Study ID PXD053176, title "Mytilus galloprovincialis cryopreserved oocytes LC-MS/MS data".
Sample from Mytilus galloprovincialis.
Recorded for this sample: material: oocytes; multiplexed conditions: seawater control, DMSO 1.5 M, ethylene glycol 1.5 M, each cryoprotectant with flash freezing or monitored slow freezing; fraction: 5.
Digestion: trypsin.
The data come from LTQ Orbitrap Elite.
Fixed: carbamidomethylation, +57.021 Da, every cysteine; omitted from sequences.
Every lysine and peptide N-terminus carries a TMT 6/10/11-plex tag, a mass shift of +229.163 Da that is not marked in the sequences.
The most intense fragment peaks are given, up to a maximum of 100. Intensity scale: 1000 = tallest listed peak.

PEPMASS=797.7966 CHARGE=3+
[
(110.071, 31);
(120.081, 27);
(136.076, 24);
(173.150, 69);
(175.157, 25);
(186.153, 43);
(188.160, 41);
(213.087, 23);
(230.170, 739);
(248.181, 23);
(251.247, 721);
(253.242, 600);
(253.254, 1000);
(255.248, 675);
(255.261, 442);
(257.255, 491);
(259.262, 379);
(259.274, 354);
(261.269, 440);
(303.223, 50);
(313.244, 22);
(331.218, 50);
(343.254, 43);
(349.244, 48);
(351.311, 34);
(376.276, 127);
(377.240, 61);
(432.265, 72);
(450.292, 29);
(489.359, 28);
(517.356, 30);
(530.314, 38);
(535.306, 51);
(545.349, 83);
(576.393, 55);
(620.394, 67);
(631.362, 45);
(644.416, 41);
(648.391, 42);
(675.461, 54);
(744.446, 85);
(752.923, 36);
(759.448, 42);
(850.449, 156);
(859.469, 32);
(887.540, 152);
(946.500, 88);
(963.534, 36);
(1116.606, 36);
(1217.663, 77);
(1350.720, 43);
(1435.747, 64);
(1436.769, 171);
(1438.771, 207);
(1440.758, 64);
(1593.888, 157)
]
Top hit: TTIVDCLKDPDVSIK (prob. 0.90)
Modified residues: only the fixed ones; Molecular formula: C97[13C]12H186N21[15N]3O32S; Monoisotopic mass: 2390.3699 Da; Error: -0.8 ppm; Intensity explained: 20%; Cleavages seen: 10 of 14; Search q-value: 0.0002; Protein: AP-1 complex subunit gamma (MGAL_10B047065, A0A8B6BJ79); Residues: 357-371; Taxon: Mytilus galloprovincialis; Observed mass: 2390.368 Da; Order taken from the database: C6-D9, P10-D11
Fragment matches: 376.276 y(1) +K, 489.359 y(2) +I, 576.393 y(3) +S, 675.461 y(4) +V, 887.540 y(6) +PD, 331.218 b(1) +T, 432.265 b(2) +T, 545.349 b(3) +I, 644.416 b(4) +V, 759.448 b(5) +D, 752.923 b(9)²⁺, 850.449 b(11)-NH3²⁺, 303.223 a(1), 517.356 a(3), 230.170 intact tag